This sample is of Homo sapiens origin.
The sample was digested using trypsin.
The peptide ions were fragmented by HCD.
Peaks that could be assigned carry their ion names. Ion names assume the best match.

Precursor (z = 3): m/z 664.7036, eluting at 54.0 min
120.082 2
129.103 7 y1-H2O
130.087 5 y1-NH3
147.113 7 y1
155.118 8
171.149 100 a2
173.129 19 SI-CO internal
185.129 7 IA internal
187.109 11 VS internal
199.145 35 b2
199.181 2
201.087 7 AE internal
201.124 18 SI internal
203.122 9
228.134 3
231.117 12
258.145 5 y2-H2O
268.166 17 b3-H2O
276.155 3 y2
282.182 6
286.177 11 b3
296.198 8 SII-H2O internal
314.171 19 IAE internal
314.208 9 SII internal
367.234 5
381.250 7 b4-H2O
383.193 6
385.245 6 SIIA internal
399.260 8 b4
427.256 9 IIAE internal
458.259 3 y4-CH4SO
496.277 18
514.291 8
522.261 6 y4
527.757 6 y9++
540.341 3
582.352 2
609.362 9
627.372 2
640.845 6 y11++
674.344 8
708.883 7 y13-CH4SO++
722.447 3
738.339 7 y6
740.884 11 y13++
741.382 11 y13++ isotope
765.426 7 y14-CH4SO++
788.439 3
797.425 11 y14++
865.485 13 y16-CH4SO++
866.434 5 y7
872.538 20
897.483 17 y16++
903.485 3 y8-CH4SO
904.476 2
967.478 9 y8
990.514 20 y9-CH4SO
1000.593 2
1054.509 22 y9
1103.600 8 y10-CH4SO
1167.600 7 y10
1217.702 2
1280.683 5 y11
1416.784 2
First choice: VVSIIAELLSTKTDM(ox)VEK
Chance of being right: 0.99
Modifications: oxidation on M15
Precursor mass error: +1.5 ppm
Explained intensity: 78%
Protein match: Unconventional myosin-Id (MYO1D, O94832)
Position in protein: 296-313
Protein's organism: Homo sapiens
Residues whose order the peaks leave open: A6-E7, T13-D14, M15-V16